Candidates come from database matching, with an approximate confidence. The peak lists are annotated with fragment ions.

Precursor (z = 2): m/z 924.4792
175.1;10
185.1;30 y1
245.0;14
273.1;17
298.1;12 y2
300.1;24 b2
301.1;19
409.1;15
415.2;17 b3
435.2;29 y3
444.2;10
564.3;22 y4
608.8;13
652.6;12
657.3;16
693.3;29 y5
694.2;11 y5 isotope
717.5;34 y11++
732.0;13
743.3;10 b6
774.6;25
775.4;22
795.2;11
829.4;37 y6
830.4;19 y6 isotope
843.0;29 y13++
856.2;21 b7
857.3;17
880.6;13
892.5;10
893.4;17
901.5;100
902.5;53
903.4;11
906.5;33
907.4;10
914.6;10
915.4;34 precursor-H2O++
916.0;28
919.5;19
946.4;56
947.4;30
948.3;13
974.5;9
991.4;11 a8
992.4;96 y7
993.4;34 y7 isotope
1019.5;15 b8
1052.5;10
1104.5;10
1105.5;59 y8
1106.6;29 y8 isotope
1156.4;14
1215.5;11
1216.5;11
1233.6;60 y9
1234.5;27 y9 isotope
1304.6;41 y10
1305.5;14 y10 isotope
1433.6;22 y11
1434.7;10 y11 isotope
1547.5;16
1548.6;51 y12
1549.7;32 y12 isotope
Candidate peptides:
1) YK[+8.0142]DEAQLYK[+8.0142]EEHLR[+10.0083] (99%)
Modified residues: a heavy SILAC label on K2, a heavy SILAC label on K9 and a heavy SILAC label on R14
Calculated mass: 1846.9424 Da
Precursor error: +0.8 ppm
Matched intensity: 55%
Bonds covered: 13 of 13

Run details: The sample comes from Homo sapiens. The measurements were made on Orbitrap Fusion. Fragments were measured at unit resolution, so match them within 0.5 m/z.